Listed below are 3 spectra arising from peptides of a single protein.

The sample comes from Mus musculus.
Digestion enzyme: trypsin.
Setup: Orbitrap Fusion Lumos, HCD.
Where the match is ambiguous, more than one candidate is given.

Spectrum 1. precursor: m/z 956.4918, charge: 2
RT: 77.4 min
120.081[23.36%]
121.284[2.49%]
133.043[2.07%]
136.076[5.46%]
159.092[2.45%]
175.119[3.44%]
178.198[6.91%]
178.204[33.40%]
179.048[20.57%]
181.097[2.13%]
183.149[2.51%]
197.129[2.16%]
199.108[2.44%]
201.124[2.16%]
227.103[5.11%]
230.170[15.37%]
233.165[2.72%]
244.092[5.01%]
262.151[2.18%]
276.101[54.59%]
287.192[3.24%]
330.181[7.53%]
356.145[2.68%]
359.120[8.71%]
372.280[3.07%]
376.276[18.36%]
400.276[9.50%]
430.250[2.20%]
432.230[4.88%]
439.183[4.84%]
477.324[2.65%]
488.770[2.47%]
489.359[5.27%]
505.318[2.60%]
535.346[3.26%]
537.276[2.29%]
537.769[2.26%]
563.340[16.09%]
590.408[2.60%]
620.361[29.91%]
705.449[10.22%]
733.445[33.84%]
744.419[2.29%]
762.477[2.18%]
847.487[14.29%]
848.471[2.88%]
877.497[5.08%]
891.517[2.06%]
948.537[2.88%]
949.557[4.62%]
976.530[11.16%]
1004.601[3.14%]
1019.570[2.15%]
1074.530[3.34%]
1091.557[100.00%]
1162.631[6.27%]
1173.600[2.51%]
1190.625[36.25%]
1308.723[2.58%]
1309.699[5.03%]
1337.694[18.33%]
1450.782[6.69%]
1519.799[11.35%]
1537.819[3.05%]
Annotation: 179.048 [y(1)], 276.101 [y(2)], 287.192 [b(1)], 400.276 [b(2)], 563.340 [b(3)], 620.361 [b(4)], 733.445 [b(5)], 847.487 [b(6)], 976.530 [b(7)], 1091.557 [b(8)], 1190.625 [b(9)], 1337.694 [b(10)], 1450.782 [b(11)], 1537.819 [b(12)], 1074.530 [b(8)-NH3], 1173.600 [b(9)-NH3], 1519.799 [b(12)-H2O], 372.280 [a(2)], 535.346 [a(3)], 705.449 [a(5)], 948.537 [a(7)], 1162.631 [a(9)], 1309.699 [a(10)], 197.129 [internal VP], 201.124 [internal LS], 244.092 [internal NE], 359.120 [internal NED], 120.081 [Imm-F], 133.043 [Imm-C(cam)], 136.076 [Imm-Y], 230.170 [whole tag]
Peptide: (tmt)-GLYGINEDVFLSVPC(cam) - secure, 99%

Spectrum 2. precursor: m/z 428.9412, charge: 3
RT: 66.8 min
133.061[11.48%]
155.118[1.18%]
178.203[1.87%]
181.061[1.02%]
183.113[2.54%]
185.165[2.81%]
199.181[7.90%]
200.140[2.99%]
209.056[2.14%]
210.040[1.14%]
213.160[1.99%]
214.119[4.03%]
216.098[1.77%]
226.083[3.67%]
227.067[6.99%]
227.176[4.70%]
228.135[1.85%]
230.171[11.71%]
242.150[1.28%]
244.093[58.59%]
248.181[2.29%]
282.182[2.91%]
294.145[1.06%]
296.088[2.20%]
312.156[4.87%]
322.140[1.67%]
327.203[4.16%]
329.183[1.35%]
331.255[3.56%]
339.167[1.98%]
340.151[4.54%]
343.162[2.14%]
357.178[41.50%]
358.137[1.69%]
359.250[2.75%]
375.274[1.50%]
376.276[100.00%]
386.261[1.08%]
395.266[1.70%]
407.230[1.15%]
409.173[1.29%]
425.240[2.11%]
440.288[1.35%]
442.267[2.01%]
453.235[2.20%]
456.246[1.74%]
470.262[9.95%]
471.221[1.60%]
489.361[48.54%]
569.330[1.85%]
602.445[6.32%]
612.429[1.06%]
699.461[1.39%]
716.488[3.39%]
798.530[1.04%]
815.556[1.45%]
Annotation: 376.276 [y(1)], 489.361 [y(2)], 602.445 [y(3)], 716.488 [y(4)], 815.556 [y(5)], 244.093 [b(2)], 357.178 [b(3)], 470.262 [b(4)], 569.330 [b(5)], 359.250 [y(1)-NH3], 699.461 [y(4)-NH3], 798.530 [y(5)-NH3], 226.083 [b(2)-H2O], 227.067 [b(2)-NH3], 339.167 [b(3)-H2O], 340.151 [b(3)-NH3], 453.235 [b(4)-NH3], 216.098 [a(2)], 329.183 [a(3)], 442.267 [a(4)], 185.165 [internal IV-CO], 199.181 [internal LI-CO], 200.140 [internal NL-CO], 213.160 [internal IV], 214.119 [internal VN], 227.176 [internal LI], 228.135 [internal NL], 242.150 [internal QL], 327.203 [internal IVN], 440.288 [internal LIVN], 230.171 [whole tag]
Peptide: DQLIVNLLK(tmt) - secure, 99%

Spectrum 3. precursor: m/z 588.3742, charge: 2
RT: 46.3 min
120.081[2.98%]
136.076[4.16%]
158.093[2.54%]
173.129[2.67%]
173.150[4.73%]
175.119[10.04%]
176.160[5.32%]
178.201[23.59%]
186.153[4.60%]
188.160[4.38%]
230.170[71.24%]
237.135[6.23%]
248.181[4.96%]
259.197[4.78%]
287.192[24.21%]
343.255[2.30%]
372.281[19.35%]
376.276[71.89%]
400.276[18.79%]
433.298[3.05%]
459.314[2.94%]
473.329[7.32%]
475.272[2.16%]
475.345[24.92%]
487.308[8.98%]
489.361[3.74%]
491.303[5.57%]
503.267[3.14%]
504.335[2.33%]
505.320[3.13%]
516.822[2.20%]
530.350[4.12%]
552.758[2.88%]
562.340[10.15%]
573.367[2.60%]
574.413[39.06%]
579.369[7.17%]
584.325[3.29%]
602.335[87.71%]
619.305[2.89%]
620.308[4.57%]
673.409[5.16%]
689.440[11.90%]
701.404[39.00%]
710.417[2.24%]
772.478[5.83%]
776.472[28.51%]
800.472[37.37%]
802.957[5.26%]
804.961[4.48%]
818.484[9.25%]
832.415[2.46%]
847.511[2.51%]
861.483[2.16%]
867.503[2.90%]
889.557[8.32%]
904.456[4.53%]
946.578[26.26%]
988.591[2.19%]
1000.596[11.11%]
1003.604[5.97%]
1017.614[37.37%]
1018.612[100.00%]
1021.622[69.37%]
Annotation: 376.276 [y(1)], 475.345 [y(2)], 574.413 [y(3)], 689.440 [y(4)], 776.472 [y(5)], 889.557 [y(6)], 287.192 [b(1)], 400.276 [b(2)], 487.308 [b(3)], 602.335 [b(4)], 701.404 [b(5)], 800.472 [b(6)], 584.325 [b(4)-H2O], 259.197 [a(1)], 372.281 [a(2)], 459.314 [a(3)], 673.409 [a(5)], 772.478 [a(6)], 579.369 [precursor-H2O²⁺], 230.170 [whole tag]
Peptide: (tmt)-GISDVVK(tmt) - secure, 99%

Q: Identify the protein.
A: L-lactate dehydrogenase A chain (Ldha, P06151).

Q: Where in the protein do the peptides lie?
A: DQLIVNLLK (6-14), GLYGINEDVFLSVPC (279-293), GISDVVK (299-305).

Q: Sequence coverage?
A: 9%, that is 31 of 332 residues.